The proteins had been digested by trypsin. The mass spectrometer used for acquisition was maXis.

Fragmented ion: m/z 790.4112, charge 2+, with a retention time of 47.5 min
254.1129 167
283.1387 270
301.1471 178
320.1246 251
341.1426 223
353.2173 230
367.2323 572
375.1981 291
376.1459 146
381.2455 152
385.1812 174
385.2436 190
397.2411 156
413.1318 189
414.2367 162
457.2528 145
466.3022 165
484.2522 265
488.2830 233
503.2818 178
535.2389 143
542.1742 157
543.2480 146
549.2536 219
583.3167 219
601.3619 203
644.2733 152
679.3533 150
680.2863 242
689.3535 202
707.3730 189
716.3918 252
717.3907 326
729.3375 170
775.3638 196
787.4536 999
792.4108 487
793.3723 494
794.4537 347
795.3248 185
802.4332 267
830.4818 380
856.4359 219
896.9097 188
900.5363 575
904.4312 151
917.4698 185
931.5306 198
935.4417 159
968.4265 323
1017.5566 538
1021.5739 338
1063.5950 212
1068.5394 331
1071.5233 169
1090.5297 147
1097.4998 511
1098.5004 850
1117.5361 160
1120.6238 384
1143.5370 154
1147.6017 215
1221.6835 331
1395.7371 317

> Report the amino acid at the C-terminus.
Lysine [K].

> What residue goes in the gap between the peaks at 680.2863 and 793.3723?
Delta = 113.0860; match: leucine or isoleucine (L/I) (residue mass 113.0841).

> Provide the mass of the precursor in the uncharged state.
1578.808 Da, from (m/z − 1.00728) × 2.

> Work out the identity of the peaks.
y7 (787.4536), y8 (900.5363), y9 (1063.5950), y10 (1120.6238), y11 (1221.6835), y13 (1395.7371), b7 (680.2863), b8 (793.3723), b11 (1090.5297), y13-H2O++ (689.3535), b3-H2O (254.1129), b4-H2O (341.1426), b8-H2O (775.3638)

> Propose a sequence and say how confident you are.
PSSSTGYLPSITELK, confident, 99%

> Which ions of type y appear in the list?
y7, y8, y9, y10, y11 and y13.

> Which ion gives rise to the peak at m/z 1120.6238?
The peak at m/z 1120.6238 comes from y10, that is, the last 10 residues (GYLPSITELK), charge 1+.